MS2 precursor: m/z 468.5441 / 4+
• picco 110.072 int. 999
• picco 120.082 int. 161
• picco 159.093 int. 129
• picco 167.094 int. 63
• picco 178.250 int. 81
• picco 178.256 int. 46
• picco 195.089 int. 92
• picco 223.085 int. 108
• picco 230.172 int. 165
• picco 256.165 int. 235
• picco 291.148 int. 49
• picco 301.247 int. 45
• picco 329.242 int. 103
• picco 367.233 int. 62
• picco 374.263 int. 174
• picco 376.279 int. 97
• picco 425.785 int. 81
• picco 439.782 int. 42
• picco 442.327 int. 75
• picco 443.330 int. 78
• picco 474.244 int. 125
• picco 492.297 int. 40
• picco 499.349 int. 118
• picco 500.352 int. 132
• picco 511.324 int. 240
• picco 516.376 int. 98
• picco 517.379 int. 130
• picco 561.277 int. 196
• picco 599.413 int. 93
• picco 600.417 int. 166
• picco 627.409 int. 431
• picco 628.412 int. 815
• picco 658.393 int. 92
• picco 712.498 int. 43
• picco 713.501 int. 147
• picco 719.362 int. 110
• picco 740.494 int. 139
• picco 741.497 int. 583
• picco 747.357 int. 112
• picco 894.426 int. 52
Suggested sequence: [TMT6plex]-EK[TMT6plex]EFVIGPHK[TMT6plex] (weak)
Interpreted peaks:
110.07  imm H
120.08  imm F
230.17  whole tag
376.28  y1

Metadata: Source species: Desulfitobacterium hafniense DCB-2. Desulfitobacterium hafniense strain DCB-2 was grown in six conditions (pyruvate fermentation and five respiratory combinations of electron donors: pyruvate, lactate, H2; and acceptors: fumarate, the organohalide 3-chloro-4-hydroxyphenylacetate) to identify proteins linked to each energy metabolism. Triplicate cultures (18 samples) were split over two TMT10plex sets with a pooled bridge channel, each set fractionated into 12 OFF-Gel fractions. Recorded for this sample: strain: DCB-2; material: cells; extract: OFF-Gel peptide fraction; fraction: 09. Digestion enzyme: trypsin. These are HCD spectra acquired on Orbitrap Fusion Lumos.